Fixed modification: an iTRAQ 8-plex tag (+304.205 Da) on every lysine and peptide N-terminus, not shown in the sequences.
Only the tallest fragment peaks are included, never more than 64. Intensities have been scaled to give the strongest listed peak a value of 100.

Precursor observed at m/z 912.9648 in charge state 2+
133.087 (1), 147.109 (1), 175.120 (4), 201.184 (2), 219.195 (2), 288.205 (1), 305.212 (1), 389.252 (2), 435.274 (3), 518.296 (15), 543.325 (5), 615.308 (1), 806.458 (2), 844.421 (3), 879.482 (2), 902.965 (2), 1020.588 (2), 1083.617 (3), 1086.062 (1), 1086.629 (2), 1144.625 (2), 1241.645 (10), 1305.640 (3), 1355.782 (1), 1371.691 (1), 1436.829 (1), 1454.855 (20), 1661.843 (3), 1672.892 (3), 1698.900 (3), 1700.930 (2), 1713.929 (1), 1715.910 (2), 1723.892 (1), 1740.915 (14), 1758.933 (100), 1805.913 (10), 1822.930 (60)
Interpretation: M[Oxidation]ELERPGGN[Deamidated]EITR picked at isotope +2
Reliability: toss-up
Precursor neutral mass: 1823.915 Da (M+2 peak)
Assignments: 175.120 (y1), 389.252 (y3), 518.296 (y4), 844.421 (y8), 1371.691 (y12), 1305.640 (b9), 615.308 (y5-H2O), 1241.645 (b9-CH4SO), 902.965 (prec-H2O(2+)), 1822.930 (prec), 305.212 (cleaved tag)

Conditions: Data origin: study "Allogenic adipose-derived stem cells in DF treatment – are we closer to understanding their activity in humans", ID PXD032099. Source species: Homo sapiens. Conditions of this sample: material: wound scraping; clinical group: neuropathic diabetic foot ulcer. Digestion was done with trypsin. Spectrometer: Q Exactive. The software merged each recognised isotope cluster into one peak at charge 1.